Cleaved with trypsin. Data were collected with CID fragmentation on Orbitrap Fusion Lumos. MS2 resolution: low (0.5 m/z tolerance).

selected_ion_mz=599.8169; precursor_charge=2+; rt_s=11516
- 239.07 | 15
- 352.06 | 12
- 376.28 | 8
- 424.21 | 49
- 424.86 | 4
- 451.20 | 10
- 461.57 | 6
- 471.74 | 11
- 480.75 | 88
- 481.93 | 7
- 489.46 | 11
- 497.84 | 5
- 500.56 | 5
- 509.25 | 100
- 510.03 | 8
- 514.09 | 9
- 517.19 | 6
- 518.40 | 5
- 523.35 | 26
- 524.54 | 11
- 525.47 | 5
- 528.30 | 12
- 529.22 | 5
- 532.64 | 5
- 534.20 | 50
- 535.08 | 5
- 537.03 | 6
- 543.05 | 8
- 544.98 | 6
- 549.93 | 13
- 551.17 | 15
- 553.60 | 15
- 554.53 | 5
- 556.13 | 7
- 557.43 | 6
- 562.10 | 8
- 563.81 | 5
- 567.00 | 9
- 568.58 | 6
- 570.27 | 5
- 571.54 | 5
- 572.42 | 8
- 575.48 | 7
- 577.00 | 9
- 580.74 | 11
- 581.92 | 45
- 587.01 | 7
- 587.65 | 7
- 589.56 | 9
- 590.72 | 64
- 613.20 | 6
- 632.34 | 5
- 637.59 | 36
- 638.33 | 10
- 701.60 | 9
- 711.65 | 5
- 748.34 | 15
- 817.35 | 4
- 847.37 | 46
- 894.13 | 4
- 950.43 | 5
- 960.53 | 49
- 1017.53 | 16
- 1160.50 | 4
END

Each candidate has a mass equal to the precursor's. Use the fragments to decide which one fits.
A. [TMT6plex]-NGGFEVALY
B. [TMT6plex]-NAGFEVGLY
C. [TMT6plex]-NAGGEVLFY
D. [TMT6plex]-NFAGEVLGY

Chosen: D ([TMT6plex]-NFAGEVLGY).

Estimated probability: 0.99
Peak labels: y2 at 239.07; y3 at 352.06; y4 at 451.20; a3 at 534.20; prec-H2O^2 at 590.72; b5 at 748.34; b6 at 847.37; b7 at 960.53; b8 at 1017.53